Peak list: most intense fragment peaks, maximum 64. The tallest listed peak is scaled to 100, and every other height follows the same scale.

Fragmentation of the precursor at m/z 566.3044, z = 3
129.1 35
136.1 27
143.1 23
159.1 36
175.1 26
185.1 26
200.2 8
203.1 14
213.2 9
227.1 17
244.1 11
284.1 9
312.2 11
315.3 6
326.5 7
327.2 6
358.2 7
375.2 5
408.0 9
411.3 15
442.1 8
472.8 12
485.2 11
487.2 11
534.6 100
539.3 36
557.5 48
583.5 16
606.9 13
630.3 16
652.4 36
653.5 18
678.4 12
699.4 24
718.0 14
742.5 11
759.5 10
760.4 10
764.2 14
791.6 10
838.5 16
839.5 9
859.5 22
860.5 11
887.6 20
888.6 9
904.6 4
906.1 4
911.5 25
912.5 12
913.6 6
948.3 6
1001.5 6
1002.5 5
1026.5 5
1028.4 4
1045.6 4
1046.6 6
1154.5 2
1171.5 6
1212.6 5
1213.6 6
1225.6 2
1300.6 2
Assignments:
* 175.1 = y1
* 312.2 = y2
* 411.3 = y3
* 539.3 = y4
* 652.4 = y5
* 838.5 = y6
* 1001.5 = y7
* 1212.6 = y9
* 606.9 = y9++
* 764.2 = y12++
* 485.2 = b5
* 859.5 = b8
* 1045.6 = b9
* 678.4 = b7-H2O
* 143.1 = a2
* 136.1 = imm(Y)
* 159.1 = imm(W)
* 653.5 = y5 M+1
* 839.5 = y6 M+1
* 860.5 = b8 M+1
Peptide call: AVAKDPNYWIQVHR
Reliability: 99%
Calculated mass: 1695.8845 Da
Precursor error: +4.0 ppm
Backbone bonds with an ion: 9 of 13
Protein: Partitioning defective 3 homolog (Pard3, Q99NH2)
Measured neutral mass: 1695.891 Da
Order not shown by the fragments: A1-V2, A3-D5, P6-N7

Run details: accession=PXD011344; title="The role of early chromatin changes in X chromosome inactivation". Species sampled: Mus musculus. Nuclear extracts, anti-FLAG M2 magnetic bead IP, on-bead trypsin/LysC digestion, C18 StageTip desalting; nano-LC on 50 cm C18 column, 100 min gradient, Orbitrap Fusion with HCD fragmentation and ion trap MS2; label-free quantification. Recorded for this sample: strain: TX1072 female embryonic stem cell line or derived clone; material: embryonic stem cell nuclear extract; extract: anti-FLAG immunoprecipitation, on-bead digest. Proteolysis was carried out with trypsin. Instrument: Orbitrap Fusion; fragmentation: HCD. The fragment scans are low resolution (about ±0.5 m/z).